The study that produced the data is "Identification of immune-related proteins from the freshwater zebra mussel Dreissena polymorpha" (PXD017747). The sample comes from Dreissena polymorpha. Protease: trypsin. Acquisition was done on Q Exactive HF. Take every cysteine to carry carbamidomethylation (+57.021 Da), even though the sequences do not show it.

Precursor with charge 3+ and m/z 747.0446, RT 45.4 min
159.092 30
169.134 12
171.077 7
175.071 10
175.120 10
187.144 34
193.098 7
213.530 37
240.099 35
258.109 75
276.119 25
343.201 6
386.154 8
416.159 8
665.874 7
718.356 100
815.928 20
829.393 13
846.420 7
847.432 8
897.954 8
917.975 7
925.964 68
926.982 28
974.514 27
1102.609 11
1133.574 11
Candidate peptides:
#1 SSTIGYWNDLKKQPGCASVK	90%
Elemental formula: C98H155N27O31S; Monoisotopic mass: 2238.1103 Da; Cleavages seen: 9 of 19; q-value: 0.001; Protein: lysozyme (DPMN_110261, A0A9D4KBR2); Neutral mass: 2238.112 Da; Residues whose order the peaks leave open: G5-Y6, W7-N8, D9-L10, P14-K20
Fragment assignments:
- y7, 718.36
- b3-H2O, 258.11
- y16^2+, 925.96
- imm. W, 159.09
- y9, 974.51
- b3, 276.12
- y14^2+, 815.93
- y8-NH3, 829.39
- y10, 1102.61
- b2, 175.07
- int(WND), 416.16
- int(PGCA), 386.15
- y8, 846.42
- y12^2+, 665.87